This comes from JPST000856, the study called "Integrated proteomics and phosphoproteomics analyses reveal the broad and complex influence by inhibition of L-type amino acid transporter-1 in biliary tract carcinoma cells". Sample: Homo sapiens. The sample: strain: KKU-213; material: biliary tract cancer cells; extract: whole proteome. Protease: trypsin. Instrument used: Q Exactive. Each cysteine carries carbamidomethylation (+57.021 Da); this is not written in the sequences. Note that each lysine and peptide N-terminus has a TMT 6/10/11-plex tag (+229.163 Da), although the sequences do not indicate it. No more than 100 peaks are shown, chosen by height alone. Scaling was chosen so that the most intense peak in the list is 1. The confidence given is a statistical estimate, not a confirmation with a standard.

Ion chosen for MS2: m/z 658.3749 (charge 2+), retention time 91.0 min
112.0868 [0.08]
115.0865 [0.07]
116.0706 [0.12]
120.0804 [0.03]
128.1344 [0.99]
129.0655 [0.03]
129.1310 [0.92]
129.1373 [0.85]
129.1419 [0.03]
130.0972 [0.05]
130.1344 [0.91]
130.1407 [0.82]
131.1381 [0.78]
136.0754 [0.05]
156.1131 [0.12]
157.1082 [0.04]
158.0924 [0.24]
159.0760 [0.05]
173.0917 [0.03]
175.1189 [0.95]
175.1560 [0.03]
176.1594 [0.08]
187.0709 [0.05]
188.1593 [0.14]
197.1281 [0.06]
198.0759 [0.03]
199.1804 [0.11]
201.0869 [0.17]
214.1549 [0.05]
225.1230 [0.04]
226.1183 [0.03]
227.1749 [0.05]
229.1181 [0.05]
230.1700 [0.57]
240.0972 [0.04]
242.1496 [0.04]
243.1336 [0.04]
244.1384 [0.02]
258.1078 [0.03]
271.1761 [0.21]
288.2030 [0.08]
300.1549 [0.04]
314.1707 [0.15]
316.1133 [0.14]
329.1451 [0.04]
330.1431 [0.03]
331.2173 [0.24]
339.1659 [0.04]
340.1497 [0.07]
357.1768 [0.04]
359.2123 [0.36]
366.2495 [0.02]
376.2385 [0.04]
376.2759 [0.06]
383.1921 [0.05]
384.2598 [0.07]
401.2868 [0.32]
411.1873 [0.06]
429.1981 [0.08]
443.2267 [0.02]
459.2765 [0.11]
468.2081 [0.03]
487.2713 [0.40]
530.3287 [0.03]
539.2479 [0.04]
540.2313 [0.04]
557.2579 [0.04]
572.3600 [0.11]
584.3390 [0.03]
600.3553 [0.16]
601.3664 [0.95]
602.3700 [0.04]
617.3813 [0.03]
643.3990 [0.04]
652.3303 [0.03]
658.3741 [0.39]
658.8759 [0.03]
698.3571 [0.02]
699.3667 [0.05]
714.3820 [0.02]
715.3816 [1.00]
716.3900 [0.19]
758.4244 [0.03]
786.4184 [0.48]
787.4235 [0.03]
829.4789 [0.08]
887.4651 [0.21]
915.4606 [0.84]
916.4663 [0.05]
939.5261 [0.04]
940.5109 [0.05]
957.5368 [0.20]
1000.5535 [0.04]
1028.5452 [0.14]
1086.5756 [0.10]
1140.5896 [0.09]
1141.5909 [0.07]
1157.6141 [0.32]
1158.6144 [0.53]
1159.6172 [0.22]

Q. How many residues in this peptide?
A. It contains 9 residues.

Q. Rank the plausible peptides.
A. EQLDAELLR
Assignment confidence: 99%

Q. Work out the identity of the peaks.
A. 175.1189 y1, 288.2030 y2, 401.2868 y3, 530.3287 y4, 601.3664 y5, 829.4789 y7, 957.5368 y8, 359.2123 b1, 487.2713 b2, 600.3553 b3, 715.3816 b4, 786.4184 b5, 915.4606 b6, 1028.5452 b7, 157.1082 y1-H2O, 158.0924 y1-NH3, 271.1761 y2-NH3, 384.2598 y3-NH3, 584.3390 y5-NH3, 699.3667 y6-NH3, 939.5261 y8-H2O, 940.5109 y8-NH3, 698.3571 b4-NH3, 331.2173 a1, 459.2765 a2, 572.3600 a3, 758.4244 a5, 887.4651 a6, 1000.5535 a7, 658.3741 parent^2+, 159.0760 internal DA-CO, 173.0917 internal AE-CO, 187.0709 internal DA, 199.1804 internal LL-CO, 201.0869 internal AE, 214.1549 internal QL-CO, 225.1230 internal EL-H2O, 227.1749 internal LL, 229.1181 internal LD, 242.1496 internal QL, 243.1336 internal EL, 300.1549 internal LDA, 314.1707 internal AEL, 316.1133 internal DAE, 357.1768 internal QLD, 429.1981 internal LDAE, 112.0868 imm(R-NH3), 230.1700 whole tag, 128.1344 tag reporter, 129.1310 tag reporter, 129.1373 tag reporter, 129.1419 tag reporter, 130.1344 tag reporter, 130.1407 tag reporter, 131.1381 tag reporter, 602.3700 y5 isotope, 658.8759 parent^2+ isotope, 716.3900 b4 isotope, 787.4235 b5 isotope, 916.4663 b6 isotope

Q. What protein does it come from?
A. DNA-directed RNA polymerase I subunit RPA43 (POLR1F, Q3B726), residues 73 to 81.

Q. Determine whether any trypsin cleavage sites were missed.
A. No site was missed.

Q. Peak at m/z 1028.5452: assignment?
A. The m/z 1028.5452 peak is b7, meaning the first 7 residues (EQLDAEL), charge 1+.